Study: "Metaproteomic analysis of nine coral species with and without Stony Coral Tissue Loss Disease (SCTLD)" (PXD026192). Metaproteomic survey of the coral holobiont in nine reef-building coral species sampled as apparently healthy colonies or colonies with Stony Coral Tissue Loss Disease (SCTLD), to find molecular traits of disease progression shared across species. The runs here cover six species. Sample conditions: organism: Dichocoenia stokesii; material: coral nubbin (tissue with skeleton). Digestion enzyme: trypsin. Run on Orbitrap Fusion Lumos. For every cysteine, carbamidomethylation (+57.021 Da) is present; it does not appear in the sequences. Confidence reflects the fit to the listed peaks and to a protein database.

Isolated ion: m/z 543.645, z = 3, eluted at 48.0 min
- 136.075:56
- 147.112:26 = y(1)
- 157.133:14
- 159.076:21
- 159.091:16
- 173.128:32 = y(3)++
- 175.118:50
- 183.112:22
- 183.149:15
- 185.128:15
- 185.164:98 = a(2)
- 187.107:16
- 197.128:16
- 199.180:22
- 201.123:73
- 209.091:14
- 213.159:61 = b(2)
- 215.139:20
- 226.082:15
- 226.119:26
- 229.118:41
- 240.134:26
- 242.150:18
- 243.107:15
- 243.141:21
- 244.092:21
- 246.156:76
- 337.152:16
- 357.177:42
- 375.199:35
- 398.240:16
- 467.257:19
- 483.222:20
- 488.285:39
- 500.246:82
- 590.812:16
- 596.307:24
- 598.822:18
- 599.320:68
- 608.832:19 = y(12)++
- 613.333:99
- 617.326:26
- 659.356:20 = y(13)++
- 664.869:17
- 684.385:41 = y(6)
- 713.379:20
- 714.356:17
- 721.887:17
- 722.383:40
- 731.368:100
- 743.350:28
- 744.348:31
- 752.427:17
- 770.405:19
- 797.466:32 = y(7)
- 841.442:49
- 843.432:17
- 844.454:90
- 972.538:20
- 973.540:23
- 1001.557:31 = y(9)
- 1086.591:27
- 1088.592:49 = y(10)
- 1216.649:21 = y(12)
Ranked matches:
- VLVTGASGFLAMHVVK - 99%
Chemical formula: C75H125N19O19S
Cleavages seen: 9 of 15
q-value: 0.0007
Stretches of unproven order: V1-L2, G5-A6, G8-F9, A11-H13